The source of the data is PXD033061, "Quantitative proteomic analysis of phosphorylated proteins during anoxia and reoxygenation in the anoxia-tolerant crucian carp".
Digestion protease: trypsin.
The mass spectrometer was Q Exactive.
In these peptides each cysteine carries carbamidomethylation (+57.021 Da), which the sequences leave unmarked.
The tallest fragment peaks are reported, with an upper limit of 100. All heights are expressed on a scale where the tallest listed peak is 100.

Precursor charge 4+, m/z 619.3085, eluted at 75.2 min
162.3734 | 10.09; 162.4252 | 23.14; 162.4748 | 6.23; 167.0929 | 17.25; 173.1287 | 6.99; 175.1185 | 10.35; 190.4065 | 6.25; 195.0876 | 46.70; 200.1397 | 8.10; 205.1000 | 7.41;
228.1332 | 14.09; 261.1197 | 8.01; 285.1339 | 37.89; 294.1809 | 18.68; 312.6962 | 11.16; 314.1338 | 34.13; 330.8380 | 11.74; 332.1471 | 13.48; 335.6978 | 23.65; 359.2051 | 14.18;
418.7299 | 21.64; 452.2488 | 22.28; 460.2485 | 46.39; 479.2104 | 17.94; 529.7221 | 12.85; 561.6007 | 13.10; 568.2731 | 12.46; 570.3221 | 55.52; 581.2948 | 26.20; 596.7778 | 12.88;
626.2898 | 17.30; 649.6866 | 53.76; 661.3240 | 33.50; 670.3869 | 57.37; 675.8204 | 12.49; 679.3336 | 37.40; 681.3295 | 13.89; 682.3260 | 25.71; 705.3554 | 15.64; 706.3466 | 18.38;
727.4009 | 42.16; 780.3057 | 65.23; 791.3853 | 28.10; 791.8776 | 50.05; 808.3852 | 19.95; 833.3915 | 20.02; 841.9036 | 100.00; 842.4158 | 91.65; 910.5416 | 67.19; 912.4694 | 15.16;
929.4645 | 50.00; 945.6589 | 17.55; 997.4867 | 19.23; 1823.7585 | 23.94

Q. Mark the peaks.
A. 294.1809 y2 +FK, 452.2488 y4 +SA, 581.2948 y5 +E, 997.4867 y9, 705.3554 y12^2 +KFH, 791.3853 y14^2 +GD, 841.9036 y15^2 +T, 561.6007 y15^3, 195.0876 b2 +GH, 332.1471 b3 +H, 479.2104 b4 +F, 679.3336 b6 +LS, 833.3915 y15-NH3^2, 314.1338 b3-H2O, 661.3240 b6-H2O, 167.0929 a2

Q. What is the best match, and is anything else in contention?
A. GHHFLSITGDKFHSDTIESAFK
Estimated confidence: 99%
Alternatives: none